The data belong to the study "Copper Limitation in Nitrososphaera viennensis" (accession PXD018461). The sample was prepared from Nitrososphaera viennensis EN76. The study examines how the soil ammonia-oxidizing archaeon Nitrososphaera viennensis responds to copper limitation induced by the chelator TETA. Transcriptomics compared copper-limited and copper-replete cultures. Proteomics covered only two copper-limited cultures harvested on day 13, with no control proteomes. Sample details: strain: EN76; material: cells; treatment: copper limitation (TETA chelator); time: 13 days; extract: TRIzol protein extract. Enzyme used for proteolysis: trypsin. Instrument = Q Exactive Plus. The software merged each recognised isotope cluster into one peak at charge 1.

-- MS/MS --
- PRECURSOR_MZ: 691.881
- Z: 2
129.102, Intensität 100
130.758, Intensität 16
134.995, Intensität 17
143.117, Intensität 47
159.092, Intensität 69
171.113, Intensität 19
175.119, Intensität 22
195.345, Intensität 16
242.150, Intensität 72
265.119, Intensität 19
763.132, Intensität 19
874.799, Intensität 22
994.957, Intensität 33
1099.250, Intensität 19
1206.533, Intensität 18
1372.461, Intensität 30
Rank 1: GIAVM[+15.9949]VGNHIVTR
Estimated confidence: highly likely
Mods: oxidation on M5; Share of listed intensity explained: 30%; Cleavages seen: 3 of 12; From protein: Uncharacterized protein (NVIE_005330, A0A060HDC1); Location: 251-263; Taxon: Nitrososphaera viennensis; Observed mass: 1381.747 Da
Peak assignments:
m/z 143.117: a2
m/z 171.113: b2
m/z 175.119: y1
m/z 242.150: b3